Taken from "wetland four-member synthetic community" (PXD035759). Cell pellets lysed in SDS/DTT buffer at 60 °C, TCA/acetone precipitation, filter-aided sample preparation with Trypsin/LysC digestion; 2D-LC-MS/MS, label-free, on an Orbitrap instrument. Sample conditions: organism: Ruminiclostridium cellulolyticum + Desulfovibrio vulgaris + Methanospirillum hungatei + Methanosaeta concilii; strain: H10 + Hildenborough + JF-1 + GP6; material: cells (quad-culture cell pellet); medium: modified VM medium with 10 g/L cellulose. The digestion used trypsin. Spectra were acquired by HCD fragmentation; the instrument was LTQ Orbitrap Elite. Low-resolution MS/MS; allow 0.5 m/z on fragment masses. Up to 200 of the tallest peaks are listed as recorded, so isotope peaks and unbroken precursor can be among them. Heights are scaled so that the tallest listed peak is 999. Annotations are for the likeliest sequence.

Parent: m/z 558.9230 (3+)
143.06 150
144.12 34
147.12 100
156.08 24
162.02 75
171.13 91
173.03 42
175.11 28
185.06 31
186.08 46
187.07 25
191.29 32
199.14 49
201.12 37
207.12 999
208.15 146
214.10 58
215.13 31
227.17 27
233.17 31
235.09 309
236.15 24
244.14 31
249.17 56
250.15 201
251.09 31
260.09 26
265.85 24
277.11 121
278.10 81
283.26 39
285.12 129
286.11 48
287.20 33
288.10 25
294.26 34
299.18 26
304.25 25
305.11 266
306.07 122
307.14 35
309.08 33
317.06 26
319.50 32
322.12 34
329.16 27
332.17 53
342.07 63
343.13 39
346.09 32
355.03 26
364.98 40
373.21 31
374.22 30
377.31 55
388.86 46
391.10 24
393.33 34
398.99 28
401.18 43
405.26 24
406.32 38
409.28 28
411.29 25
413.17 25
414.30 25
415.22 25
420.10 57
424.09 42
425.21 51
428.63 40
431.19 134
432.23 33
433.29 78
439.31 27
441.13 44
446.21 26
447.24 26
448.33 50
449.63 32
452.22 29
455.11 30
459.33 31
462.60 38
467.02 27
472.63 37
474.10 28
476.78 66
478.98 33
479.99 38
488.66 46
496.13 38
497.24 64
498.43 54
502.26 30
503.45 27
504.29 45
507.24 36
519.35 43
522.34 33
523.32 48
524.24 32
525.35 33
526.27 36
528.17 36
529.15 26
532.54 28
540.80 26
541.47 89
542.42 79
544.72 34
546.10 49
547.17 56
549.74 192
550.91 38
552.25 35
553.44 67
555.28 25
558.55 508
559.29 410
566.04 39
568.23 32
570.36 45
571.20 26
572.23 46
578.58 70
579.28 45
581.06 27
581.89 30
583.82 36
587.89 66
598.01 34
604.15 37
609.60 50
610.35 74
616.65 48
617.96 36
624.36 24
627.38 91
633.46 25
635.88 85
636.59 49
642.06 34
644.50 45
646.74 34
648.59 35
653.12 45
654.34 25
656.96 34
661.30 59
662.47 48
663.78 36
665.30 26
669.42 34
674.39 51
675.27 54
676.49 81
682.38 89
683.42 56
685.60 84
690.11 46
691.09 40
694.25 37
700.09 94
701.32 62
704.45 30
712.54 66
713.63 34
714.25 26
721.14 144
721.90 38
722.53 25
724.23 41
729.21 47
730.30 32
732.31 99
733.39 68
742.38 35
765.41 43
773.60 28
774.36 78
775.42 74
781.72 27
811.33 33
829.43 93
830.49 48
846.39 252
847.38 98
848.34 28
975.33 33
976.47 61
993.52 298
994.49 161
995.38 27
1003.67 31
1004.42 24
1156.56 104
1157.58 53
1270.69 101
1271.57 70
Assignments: 147.12 = y1 +K; 294.26 = y2 +F; 431.19 = y3 +H; 675.27 = y5 +ED; 732.31 = y6 +G; 846.39 = y7 +N; 993.52 = y8 +F; 1156.56 = y9 +Y; 1270.69 = y10 +N; 635.88 = y10^2; 685.60 = y11^2 +V; 721.14 = y12^2 +A; 235.09 = b2 +SF; 405.26 = b4 +AV; 519.35 = b5 +N; 829.43 = b7 +YF; 676.49 = y11-H2O^2; 207.12 = a2; 682.38 = b6 or b12-H2O^2; 432.23 = y3+i; 830.49 = b7+i; 847.38 = y7+i; 994.49 = y8+i; 1157.58 = y9+i; 1271.57 = y10+i
Hits:
  SFAVNYFNGEDHFK (confidence 99%)
Modified residues: none | Monoisotopic mass: 1673.7474 Da | Mass error: -0.1 ppm | Intensity explained: 29% | Cleavages seen: 11 of 13 | From protein: S-layer domain protein (Ccel_3132, B8I097) | Organism: Ruminiclostridium cellulolyticum | Residues the ladder does not order: S1-F2, E10-D11